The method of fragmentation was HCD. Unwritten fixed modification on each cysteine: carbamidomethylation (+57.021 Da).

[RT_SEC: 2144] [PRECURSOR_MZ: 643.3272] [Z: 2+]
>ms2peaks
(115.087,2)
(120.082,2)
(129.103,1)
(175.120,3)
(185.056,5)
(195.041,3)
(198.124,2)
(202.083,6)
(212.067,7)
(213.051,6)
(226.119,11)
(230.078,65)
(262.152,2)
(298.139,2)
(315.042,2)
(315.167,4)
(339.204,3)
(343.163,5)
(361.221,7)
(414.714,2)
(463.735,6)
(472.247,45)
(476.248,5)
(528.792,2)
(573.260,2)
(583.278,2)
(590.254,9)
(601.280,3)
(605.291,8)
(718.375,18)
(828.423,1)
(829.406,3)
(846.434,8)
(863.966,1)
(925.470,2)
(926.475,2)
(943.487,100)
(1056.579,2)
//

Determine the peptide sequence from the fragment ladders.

With m/z 643.3272 and charge 2+, the precursor has a neutral mass of 1284.640 Da.

y series, reading in from the C-terminus, initial value water plus a proton (19.018):
y1 175.120: +156.102 = R
y2 262.152: +87.032 = S
y3 361.221: +99.069 = V
y4 476.248: +115.027 = D
y5 605.291: +129.043 = E
y6 718.375: +113.084 = L/I
y7 846.434: +128.059 = Q
y8 943.487: +97.053 = P
y9 1056.579: +113.092 = L/I
Last y -> MH+ (whole peptide): 229.07 = a gap consistent with D + N

The b series goes from the N-terminus, and its starting value is a proton (1.007):
b2 230.078: +229.071 = a gap consistent with D + N
b3 343.163: +113.085 = L/I

Reading, N- to C-terminus: <229.071>LPQLEDVSR (unresolved stretches are given as masses). L stands for leucine or isoleucine, which have the same mass.

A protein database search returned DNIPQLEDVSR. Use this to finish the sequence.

DN accounts for the 229.071 gap (calc. 229.070).
Peptide mass: 1284.631 Da (calculated).

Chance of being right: 0.99
Marked peaks: 175.120 y1, 198.124 internal PQ-CO, 202.083 a2, 212.067 b2-H2O, 213.051 b2-NH3, 226.119 internal PQ, 230.078 b2, 262.152 y2, 315.167 a3, 339.204 internal IPQ, 343.163 b3, 361.221 y3, 414.714 y7-H2O(2+), 463.735 y8-NH3(2+), 472.247 y8(2+), 476.248 y4, 528.792 y9(2+), 583.278 internal PQLED, 605.291 y5, 718.375 y6, 828.423 y7-H2O, 829.406 y7-NH3, 846.434 y7, 925.470 y8-H2O, 926.475 y8-H2O isotope, 943.487 y8, 1056.579 y9